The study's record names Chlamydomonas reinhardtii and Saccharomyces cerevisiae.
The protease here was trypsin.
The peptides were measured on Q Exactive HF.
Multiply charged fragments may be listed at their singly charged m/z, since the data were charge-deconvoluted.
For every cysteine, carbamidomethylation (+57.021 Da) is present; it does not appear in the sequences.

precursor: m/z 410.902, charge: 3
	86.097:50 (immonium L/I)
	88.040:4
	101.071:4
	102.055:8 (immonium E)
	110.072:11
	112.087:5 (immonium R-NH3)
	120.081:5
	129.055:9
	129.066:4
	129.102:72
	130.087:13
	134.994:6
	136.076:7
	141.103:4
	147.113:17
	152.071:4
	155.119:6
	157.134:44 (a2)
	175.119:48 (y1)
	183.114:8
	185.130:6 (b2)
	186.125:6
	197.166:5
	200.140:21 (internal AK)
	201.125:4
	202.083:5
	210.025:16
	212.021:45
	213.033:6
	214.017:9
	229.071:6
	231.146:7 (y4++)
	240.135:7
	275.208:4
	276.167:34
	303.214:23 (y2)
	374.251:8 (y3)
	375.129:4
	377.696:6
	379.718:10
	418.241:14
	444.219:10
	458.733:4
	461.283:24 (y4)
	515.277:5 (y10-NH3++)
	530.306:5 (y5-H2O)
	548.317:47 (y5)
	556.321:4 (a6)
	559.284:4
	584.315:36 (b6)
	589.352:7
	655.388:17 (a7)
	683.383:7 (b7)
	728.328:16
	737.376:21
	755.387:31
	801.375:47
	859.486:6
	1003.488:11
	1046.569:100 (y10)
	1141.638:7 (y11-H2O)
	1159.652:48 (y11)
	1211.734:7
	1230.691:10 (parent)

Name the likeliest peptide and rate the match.
1. ALGRGEVSSAKR (99%)

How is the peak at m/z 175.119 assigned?
Assignment for m/z 175.119: y1, i.e. the last residue (R), charge 1+.

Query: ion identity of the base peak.
m/z 1046.569: y10, the last 10 residues (GRGEVSSAKR), charge 1+.

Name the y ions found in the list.
y1, y2, y3, y4, y5, y10 and y11.